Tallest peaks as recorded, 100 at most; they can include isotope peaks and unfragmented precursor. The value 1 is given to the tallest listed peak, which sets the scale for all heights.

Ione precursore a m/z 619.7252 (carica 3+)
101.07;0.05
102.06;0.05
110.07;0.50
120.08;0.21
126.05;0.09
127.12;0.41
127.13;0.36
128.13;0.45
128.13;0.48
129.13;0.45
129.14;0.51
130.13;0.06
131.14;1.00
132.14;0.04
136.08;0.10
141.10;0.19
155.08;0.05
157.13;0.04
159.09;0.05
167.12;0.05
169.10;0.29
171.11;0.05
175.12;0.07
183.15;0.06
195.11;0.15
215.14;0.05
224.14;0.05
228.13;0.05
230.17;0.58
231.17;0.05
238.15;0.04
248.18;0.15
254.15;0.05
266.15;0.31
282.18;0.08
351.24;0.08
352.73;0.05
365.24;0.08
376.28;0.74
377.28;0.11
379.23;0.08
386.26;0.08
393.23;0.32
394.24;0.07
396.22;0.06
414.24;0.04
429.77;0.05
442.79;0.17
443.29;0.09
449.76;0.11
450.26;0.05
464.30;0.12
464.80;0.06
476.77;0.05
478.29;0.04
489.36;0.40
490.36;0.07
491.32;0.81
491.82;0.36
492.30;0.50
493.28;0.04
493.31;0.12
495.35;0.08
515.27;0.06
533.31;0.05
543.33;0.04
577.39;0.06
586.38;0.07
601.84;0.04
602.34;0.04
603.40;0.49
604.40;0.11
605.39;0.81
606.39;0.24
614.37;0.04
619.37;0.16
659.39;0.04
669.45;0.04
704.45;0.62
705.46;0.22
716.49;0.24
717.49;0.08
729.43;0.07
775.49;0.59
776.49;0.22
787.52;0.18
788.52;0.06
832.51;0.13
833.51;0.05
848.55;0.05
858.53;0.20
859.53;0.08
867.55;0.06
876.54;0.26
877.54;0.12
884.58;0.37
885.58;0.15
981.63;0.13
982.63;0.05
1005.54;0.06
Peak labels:
376.28  y1+
489.36  y2+
603.40  y3+
716.49  y4+
787.52  y5+
884.58  y6+
442.79  y6++
981.63  y7+
491.32  y7++
393.23  b1+
492.30  b2+
605.39  b3+
704.45  b4+
775.49  b5+
876.54  b6+
586.38  y3-NH3+
867.55  y6-NH3+
858.53  b6-H2O+
365.24  a1+
464.30  a2+
577.39  a3+
848.55  a6+
141.10  internal PA-CO
167.12  internal PP-CO
169.10  internal PA
171.11  internal VA
195.11  internal PP
228.13  internal LN
266.15  internal PPA
282.18  internal PAL
379.23  internal PPAL
396.22  internal PALN
493.28  internal PPALN
136.08  imm. Y
230.17  intact tag
127.12  tag reporter
127.13  tag reporter
128.13  tag reporter
128.13  tag reporter
129.13  tag reporter
129.14  tag reporter
130.13  tag reporter
131.14  tag reporter
132.14  tag reporter isotope
231.17  intact tag isotope
377.28  y1+ isotope
394.24  b1+ isotope
443.29  y6++ isotope
490.36  y2+ isotope
491.82  y7++ isotope
493.31  b2+ isotope
604.40  y3+ isotope
606.39  b3+ isotope
705.46  b4+ isotope
717.49  y4+ isotope
776.49  b5+ isotope
788.52  y5+ isotope
859.53  b6-H2O+ isotope
877.54  b6+ isotope
885.58  y6+ isotope
982.63  y7+ isotope
Potential peptides:
#1 [TMT6plex]-YVIVATPPALNLK[TMT6plex]	99%
Formula: C83[13C]8H151N17[15N]2O21 | Precursor mass error: -0.2 ppm | Intensity explained: 83% | Precursor neutral mass: 1856.154 Da

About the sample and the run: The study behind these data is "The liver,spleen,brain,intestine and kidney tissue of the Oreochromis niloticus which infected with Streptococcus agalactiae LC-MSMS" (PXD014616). The sample was taken from Oreochromis niloticus niloticus. Conditions of this sample: fraction: 10. Protein digestion was performed with trypsin. For these measurements the instrument was Q Exactive and fragmentation was done by HCD.